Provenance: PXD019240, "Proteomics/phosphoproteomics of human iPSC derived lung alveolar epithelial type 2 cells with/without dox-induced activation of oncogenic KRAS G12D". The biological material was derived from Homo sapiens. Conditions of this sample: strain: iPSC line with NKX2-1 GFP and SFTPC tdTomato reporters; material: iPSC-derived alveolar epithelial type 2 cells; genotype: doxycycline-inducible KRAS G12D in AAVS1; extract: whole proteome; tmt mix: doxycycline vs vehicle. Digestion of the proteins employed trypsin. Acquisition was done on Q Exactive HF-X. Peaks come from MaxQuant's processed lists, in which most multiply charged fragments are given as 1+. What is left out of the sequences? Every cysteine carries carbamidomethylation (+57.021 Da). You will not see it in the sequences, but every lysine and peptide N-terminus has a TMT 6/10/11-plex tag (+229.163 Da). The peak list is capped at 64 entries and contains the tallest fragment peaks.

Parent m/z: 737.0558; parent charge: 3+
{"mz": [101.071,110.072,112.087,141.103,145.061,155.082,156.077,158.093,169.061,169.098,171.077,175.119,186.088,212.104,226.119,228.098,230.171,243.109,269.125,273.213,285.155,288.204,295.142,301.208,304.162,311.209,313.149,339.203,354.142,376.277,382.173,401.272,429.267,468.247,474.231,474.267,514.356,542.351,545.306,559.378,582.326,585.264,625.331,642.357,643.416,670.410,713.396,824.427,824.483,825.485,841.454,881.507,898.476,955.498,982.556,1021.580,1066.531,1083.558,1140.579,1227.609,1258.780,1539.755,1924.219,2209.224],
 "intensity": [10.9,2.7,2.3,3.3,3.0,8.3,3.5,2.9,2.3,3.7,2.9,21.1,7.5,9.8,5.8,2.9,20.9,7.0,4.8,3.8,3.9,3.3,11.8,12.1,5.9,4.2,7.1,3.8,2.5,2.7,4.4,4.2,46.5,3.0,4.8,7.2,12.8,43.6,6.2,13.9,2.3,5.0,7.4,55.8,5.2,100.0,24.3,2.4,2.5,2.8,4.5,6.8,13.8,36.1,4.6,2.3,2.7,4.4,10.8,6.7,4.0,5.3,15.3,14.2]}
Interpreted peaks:
- 101.071: imm Q
- 112.087: imm R-NH3
- 141.103: int. AP-CO
- 145.061: int. SG
- 155.082: int. PG
- 158.093: y1-NH3
- 169.098: int. AP
- 175.119: y1
- 186.088: int. GQ
- 212.104: int. PGG
- 226.119: int. QP
- 230.171: tag ion
- 243.109: int. GQG
- 273.213: a1
- 301.208: b1
- 304.162: y2
- 313.149: int. PGGT
- 339.203: int. LQP
- 401.272: a2
- 429.267: b2
- 468.247: int. PAGLE
- 474.267: y4
- 514.356: a3
- 542.351: b3
- 545.306: y5
- 625.331: y6-NH3
- 642.357: y6
- 670.410: b4
- 713.396: y7
- 824.427: y8-NH3
- 824.483: b6
- 841.454: y8
- 881.507: b7
- 898.476: y9
- 955.498: y10
- 982.556: b8
- 1066.531: y11-NH3
- 1083.558: y11
- 1140.579: y12
- 1227.609: y13
- 1539.755: y17
First choice: AQLQPGGTSGQGGQAPAGLER 0.99
PTMs: only the fixed ones
Formula: C89[13C]4H154N29[15N]O32
Theoretical neutral mass: 2208.1450 Da
Explained intensity: 82%
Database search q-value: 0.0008
Taxon: Homo sapiens